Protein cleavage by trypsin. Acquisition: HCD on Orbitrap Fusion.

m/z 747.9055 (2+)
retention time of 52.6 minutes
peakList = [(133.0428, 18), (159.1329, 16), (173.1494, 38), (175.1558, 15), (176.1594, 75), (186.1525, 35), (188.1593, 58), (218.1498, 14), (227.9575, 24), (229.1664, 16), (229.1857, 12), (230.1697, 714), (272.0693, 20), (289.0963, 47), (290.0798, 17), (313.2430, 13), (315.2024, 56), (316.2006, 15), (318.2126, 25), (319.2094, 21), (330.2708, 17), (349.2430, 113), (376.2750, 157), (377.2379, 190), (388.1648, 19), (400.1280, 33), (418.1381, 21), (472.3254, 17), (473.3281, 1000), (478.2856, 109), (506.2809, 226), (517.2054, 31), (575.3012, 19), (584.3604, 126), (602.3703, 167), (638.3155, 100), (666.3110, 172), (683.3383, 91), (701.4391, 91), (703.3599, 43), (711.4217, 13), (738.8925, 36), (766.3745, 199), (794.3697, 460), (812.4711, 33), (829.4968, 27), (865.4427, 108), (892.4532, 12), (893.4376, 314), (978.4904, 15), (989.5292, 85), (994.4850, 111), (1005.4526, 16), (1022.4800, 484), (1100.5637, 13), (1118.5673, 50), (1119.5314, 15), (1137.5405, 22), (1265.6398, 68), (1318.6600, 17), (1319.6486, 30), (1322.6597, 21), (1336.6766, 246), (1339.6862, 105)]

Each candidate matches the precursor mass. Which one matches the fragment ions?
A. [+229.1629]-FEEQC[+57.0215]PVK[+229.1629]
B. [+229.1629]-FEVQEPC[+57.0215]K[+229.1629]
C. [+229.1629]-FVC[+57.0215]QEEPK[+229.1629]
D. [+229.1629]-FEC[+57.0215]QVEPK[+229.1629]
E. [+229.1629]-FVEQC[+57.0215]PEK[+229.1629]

Answer D: [+229.1629]-FEC[+57.0215]QVEPK[+229.1629].

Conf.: 0.99
Fragment matches:
imm(C(cam)) 133.0428
cleaved tag 230.1697
int(EC[+57.0215]-H2O) 272.0693
int(C[+57.0215]Q) 289.0963
int(EC[+57.0215]) 290.0798
a1 349.2430
y1 376.2750
b1 377.2379
int(C[+57.0215]QV) 388.1648
int(EC[+57.0215]Q-H2O) 400.1280
int(EC[+57.0215]Q) 418.1381
y2 473.3281
a2 478.2856
b2 506.2809
int(EC[+57.0215]QV) 517.2054
y3-H2O 584.3604
y3 602.3703
a3 638.3155
b3 666.3110
y4 701.4391
prec-H2O(2+) 738.8925
a4 766.3745
b4 794.3697
y5-NH3 812.4711
y5 829.4968
a5 865.4427
b5 893.4376
y6 989.5292
a6 994.4850
b6-NH3 1005.4526
b6 1022.4800
y7-H2O 1100.5637
y7 1118.5673
b7 1119.5314